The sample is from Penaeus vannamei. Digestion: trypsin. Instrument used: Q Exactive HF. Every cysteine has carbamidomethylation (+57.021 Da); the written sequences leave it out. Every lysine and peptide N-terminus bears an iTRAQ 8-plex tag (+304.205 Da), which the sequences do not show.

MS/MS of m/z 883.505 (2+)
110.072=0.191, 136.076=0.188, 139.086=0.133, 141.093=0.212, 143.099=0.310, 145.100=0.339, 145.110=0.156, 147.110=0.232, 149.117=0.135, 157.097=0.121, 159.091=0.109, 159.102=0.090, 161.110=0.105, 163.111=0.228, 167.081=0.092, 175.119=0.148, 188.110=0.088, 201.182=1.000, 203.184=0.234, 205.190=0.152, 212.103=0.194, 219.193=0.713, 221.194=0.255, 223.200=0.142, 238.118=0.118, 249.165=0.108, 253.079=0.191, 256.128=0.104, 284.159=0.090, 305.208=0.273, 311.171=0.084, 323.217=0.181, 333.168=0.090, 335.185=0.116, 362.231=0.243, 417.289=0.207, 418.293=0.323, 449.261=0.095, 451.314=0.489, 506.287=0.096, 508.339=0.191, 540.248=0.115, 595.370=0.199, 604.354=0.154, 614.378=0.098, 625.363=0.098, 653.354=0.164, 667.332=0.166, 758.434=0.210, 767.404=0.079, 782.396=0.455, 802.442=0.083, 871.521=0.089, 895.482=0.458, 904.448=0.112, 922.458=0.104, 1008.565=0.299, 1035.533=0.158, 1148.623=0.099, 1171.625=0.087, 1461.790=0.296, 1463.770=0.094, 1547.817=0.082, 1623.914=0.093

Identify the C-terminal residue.
Lysine, K.

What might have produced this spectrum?
GSGFELIYSGK
Confidence: near certain, 99%
Other possibilities: nothing close

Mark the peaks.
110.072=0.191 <?>, 136.076=0.188 <imm(Y)>, 139.086=0.133 <?>, 141.093=0.212 <?>, 143.099=0.310 <?>, 145.100=0.339 <?>, 145.110=0.156 <?>, 147.110=0.232 <?>, 149.117=0.135 <?>, 157.097=0.121 <?>, 159.091=0.109 <?>, 159.102=0.090 <?>, 161.110=0.105 <?>, 163.111=0.228 <?>, 167.081=0.092 <?>, 175.119=0.148 <?>, 188.110=0.088 <?>, 201.182=1.000 <?>, 203.184=0.234 <?>, 205.190=0.152 <?>, 212.103=0.194 <?>, 219.193=0.713 <?>, 221.194=0.255 <?>, 223.200=0.142 <?>, 238.118=0.118 <?>, 249.165=0.108 <?>, 253.079=0.191 <?>, 256.128=0.104 <?>, 284.159=0.090 <?>, 305.208=0.273 <?>, 311.171=0.084 <?>, 323.217=0.181 <?>, 333.168=0.090 <?>, 335.185=0.116 <?>, 362.231=0.243 <b1>, 417.289=0.207 <?>, 418.293=0.323 <?>, 449.261=0.095 <b2>, 451.314=0.489 <y1>, 506.287=0.096 <b3>, 508.339=0.191 <y2>, 540.248=0.115 <?>, 595.370=0.199 <y3>, 604.354=0.154 <?>, 614.378=0.098 <?>, 625.363=0.098 <a4>, 653.354=0.164 <b4>, 667.332=0.166 <?>, 758.434=0.210 <y4>, 767.404=0.079 <?>, 782.396=0.455 <b5>, 802.442=0.083 <?>, 871.521=0.089 <y5>, 895.482=0.458 <b6>, 904.448=0.112 <?>, 922.458=0.104 <?>, 1008.565=0.299 <b7>, 1035.533=0.158 <?>, 1148.623=0.099 <?>, 1171.625=0.087 <b8>, 1461.790=0.296 <?>, 1463.770=0.094 <?>, 1547.817=0.082 <?>, 1623.914=0.093 <?>